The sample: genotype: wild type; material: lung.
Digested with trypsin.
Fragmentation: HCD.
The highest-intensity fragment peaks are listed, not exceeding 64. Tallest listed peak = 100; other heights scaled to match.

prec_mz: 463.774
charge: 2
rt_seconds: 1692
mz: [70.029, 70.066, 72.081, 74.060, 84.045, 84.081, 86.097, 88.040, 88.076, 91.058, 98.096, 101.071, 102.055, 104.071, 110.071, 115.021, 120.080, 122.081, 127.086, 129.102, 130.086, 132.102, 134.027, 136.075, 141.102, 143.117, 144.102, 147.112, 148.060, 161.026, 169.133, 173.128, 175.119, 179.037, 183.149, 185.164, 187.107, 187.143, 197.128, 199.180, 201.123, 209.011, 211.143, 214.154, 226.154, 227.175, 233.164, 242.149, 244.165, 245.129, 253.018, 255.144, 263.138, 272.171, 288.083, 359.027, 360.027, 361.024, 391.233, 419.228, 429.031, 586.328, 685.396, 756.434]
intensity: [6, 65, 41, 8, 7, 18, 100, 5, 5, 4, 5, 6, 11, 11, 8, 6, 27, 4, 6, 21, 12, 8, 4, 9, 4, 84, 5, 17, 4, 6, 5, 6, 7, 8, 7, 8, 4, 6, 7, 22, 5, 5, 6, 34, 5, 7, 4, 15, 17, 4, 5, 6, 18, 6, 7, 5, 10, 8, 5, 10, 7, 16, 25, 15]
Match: [Carbamidomethyl]-LAVSQVPR - moderate, 70%
Neutral mass: 925.533 Da
Assigned peaks: 175.119: y1; 272.171: y2; 586.328: y5; 685.396: y6; 756.434: y7; 242.149: b2; 255.144: y2-NH3; 143.117: a1; 214.154: a2; 169.133: int VP-CO; 187.107: int VS; 197.128: int VP; 70.066: P immonium; 72.081: V immonium; 84.045: Q-NH3 immonium; 86.097: L/I immonium; 101.071: Q immonium